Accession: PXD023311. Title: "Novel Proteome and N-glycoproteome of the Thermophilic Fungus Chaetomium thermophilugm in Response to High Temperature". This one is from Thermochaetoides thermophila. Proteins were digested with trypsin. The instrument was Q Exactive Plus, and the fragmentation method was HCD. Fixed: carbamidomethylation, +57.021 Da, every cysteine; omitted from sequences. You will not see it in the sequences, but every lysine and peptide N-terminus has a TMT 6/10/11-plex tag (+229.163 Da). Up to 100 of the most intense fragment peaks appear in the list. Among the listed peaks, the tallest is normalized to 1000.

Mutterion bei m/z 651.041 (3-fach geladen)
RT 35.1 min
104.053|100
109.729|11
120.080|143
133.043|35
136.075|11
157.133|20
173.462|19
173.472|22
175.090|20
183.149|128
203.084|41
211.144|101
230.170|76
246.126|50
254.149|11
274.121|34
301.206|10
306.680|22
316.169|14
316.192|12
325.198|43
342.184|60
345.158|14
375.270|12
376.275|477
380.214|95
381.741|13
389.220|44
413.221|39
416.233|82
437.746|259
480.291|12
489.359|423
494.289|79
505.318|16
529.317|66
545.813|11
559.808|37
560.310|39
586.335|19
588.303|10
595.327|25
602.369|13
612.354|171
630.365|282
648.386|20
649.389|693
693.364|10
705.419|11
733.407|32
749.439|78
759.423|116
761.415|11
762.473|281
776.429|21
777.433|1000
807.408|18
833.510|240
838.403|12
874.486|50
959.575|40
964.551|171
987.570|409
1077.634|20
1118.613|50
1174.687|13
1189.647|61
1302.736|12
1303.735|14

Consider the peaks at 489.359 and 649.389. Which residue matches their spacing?
The gap comes to 160.030. The residue that fits is cysteine (C) with carbamidomethylation, residue mass 160.031.

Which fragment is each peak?
  376.275 y1
  489.359 y2
  649.389 y3
  325.198 y3++
  762.473 y4
  381.741 y4++
  833.510 y5
  964.551 y6
  1077.634 y7
  1174.687 y8
  301.206 b1
  416.233 b2
  529.317 b3
  630.365 b4
  777.433 b5
  874.486 b6
  987.570 b7
  1118.613 b8
  1189.647 b9
  1302.736 b10
  612.354 b4-H2O
  759.423 b5-H2O
  602.369 a4
  749.439 a5
  959.575 a7
  175.090 int. MA-CO
  183.149 int. PI-CO
  203.084 int. MA
  211.144 int. PI
  246.126 int. LC-CO
  274.121 int. LC
  316.169 int. IMA
  342.184 int. PIM
  345.158 int. ALC
  413.221 int. PIMA
  104.053 immonium M
  120.080 immonium F
  133.043 immonium C(cam)
  230.170 intact tag
  1303.735 b10 13C

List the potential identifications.
ADITFPIMALCLK
Probability correct: 0.99